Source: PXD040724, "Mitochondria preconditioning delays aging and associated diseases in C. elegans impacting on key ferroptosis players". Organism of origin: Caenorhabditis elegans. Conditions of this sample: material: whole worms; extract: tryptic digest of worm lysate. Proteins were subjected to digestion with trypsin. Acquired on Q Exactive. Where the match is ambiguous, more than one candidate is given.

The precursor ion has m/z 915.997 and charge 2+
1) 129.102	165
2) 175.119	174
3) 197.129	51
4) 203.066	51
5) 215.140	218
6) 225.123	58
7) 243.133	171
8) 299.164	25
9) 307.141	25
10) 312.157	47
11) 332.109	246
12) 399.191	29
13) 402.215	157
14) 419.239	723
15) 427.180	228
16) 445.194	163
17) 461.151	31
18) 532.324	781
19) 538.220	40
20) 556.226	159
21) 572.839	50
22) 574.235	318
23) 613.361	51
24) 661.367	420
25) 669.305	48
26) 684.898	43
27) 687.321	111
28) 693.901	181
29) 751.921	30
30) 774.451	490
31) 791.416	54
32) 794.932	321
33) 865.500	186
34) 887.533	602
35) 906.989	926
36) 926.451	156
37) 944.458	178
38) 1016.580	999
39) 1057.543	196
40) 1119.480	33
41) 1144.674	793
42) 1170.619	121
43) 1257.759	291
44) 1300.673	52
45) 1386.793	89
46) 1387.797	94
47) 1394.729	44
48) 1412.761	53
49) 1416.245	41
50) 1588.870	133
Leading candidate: ELSDELKELLELPFR
Assignment confidence: 99%
PTMs: none
Cleavages seen: 11 of 14
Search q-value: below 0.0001
Measured neutral mass: 1829.979 Da
Stretches of unproven order: E1-L2, S3-D4, P13-F14
Annotation: 175.119 is y1, 203.066 is SD internal, 215.140 is a2, 225.123 is b2-H2O, 243.133 is b2, 312.157 is b3-H2O, 332.109 is SDE internal, 402.215 is y3-NH3, 419.239 is y3, 427.180 is b4-H2O, 445.194 is b4, 532.324 is y4, 556.226 is b5-H2O, 572.839 is y9(2+), 574.235 is b5, 661.367 is y5, 669.305 is b6-H2O, 684.898 is y11-H2O(2+), 687.321 is b6, 693.901 is y11(2+), 774.451 is y6, 794.932 is y13(2+), 887.533 is y7, 906.989 is precursor-H2O(2+), 926.451 is b8-H2O, 944.458 is b8, 1016.580 is y8, 1057.543 is b9, 1144.674 is y9, 1170.619 is b10, 1257.759 is y10, 1386.793 is y11, 1387.797 is y11 M+1, 1412.761 is b12, 1588.870 is y13